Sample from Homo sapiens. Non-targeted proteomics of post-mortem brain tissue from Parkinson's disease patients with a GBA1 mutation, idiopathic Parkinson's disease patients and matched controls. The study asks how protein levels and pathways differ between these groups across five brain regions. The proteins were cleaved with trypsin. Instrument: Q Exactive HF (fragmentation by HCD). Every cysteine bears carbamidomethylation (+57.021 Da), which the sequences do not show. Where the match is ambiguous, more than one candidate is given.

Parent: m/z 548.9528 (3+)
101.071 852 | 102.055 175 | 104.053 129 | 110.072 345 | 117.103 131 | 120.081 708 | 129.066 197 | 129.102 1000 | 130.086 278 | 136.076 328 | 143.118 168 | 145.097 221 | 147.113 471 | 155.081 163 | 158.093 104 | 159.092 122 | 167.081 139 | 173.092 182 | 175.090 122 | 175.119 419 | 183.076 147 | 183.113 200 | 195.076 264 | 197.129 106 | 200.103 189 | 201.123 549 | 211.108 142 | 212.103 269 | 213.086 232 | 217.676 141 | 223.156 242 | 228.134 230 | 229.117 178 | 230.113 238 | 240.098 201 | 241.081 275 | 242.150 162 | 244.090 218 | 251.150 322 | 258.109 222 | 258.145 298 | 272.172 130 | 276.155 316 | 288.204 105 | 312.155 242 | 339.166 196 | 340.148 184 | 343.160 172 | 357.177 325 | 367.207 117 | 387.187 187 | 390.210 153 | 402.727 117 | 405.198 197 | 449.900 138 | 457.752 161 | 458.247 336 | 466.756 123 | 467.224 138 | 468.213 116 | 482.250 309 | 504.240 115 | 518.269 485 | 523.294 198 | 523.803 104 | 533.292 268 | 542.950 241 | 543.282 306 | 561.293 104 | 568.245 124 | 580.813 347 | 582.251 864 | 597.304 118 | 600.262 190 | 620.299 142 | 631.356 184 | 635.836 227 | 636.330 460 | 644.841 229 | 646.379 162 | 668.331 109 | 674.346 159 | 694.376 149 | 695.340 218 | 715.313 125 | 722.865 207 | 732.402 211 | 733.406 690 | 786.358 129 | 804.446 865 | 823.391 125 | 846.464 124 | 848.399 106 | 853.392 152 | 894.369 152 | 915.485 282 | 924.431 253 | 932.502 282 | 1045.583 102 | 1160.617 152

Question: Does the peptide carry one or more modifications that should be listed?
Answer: No.

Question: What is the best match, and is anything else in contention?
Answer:
1. QEVQDLQASLKEEK, very strong, 99%

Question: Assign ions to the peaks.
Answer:
mz,ion
147.113,y1
276.155,y2
405.198,y3
533.292,y4
646.379,y5
733.406,y6
367.207,y6(2+)
804.446,y7
402.727,y7(2+)
932.502,y8
466.756,y8(2+)
1045.583,y9
523.294,y9(2+)
1160.617,y10
580.813,y10(2+)
644.841,y11(2+)
694.376,y12(2+)
258.109,b2
357.177,b3
600.262,b5
129.102,y1-18
130.086,y1-17
258.145,y2-18
387.187,y3-18
915.485,y8-17
457.752,y8-18(2+)
458.247,y8-17(2+)
635.836,y11-18(2+)
636.330,y11-17(2+)
240.098,b2-18
241.081,b2-17
339.166,b3-18
340.148,b3-17
467.224,b4-18
468.213,b4-17
582.251,b5-18
695.340,b6-18
823.391,b7-18
101.071,a1
230.113,a2
542.950,precursor-18(3+)
543.282,precursor-17(3+)
183.113,int(SL-18)
200.103,int(QA)
201.123,int(SL)
211.108,int(EV-18)
228.134,int(VQ)
229.117,int(EV)
242.150,int(LQ)
343.160,int(VQD)
102.055,E immonium

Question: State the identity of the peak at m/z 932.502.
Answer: m/z 932.502 is identified as y8, representing the last 8 residues (QASLKEEK), charge 1+.

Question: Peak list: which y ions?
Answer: y1, y2, y3, y4, y5, y6, y7, y8, y9, y10, y11 and y12.

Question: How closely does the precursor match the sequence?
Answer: Theoretical m/z 548.9528; mass error 0.0 ppm.